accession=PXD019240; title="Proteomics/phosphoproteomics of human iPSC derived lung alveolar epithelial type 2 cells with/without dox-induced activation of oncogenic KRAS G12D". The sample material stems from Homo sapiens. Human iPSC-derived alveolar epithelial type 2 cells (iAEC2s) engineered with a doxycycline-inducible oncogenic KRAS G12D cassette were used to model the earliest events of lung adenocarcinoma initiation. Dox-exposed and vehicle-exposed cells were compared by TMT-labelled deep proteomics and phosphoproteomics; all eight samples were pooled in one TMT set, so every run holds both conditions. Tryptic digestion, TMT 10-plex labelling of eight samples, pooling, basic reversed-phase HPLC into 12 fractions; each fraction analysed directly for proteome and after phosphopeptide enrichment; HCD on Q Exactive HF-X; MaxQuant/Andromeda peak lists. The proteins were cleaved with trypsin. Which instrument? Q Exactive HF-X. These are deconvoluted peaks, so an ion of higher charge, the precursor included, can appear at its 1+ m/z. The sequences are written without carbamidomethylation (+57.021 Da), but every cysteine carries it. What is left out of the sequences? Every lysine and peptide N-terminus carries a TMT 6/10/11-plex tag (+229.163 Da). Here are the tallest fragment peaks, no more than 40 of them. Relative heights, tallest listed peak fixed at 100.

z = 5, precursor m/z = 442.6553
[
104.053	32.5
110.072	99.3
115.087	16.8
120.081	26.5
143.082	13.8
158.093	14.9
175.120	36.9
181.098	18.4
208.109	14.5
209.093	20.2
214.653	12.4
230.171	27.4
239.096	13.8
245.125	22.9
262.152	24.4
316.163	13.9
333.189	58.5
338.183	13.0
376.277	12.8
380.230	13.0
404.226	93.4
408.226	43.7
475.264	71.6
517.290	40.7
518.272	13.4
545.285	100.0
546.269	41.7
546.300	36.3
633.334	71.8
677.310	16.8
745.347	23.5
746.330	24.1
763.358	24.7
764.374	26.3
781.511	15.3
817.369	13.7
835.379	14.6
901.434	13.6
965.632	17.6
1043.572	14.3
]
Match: KHGLAHDEM[+15.9949]KSPR [0.90]
Modifications: oxidation on M9
Formula: C87[13C]12H164N25[15N]3O26S
Calculated monoisotopic mass: 2208.2406 Da
Precursor error: -0.2 ppm
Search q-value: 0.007
Source protein: Thyroid hormone receptor-associated protein 3 (THRAP3, Q9Y2W1)
Position in protein: 688-700
Species: Homo sapiens
Assignments:
mz,ion
175.120,y1
781.511,b3
965.632,b5
158.093,y1-NH3
1043.572,y7-CH4SO
545.285,y7-H2O²⁺
104.053,Imm-M
110.072,Imm-H
230.171,tag ion